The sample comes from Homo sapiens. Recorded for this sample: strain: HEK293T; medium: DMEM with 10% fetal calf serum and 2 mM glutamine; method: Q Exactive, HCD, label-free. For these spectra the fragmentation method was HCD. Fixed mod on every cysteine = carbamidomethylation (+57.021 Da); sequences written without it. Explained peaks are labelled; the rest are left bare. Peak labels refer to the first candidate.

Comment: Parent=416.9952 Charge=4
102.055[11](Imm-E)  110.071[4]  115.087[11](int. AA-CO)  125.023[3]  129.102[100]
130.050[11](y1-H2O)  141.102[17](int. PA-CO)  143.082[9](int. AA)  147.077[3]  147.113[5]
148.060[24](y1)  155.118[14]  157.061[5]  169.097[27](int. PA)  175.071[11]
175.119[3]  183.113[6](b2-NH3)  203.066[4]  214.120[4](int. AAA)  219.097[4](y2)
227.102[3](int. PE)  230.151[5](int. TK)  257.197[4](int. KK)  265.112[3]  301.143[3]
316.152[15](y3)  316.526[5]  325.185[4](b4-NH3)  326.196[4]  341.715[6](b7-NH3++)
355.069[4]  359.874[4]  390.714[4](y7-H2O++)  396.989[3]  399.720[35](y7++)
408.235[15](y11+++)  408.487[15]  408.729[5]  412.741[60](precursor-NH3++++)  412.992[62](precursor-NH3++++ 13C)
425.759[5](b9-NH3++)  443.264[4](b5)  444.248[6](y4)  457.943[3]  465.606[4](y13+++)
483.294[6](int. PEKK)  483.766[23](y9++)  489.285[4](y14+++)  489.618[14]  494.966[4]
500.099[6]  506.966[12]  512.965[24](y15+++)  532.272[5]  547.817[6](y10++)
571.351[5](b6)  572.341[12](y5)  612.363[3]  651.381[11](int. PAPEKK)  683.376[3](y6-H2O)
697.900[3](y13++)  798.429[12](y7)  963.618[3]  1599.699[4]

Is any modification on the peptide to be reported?
Modifications to report: none.

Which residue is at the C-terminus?
Residue: glutamate (E).

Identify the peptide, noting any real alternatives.
KAAATKKPAPEKKPAE
Posterior probability: 90%

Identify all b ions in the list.
b5 and b6.

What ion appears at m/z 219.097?
Assignment for m/z 219.097: y2, i.e. the last 2 residues (AE), charge 1+.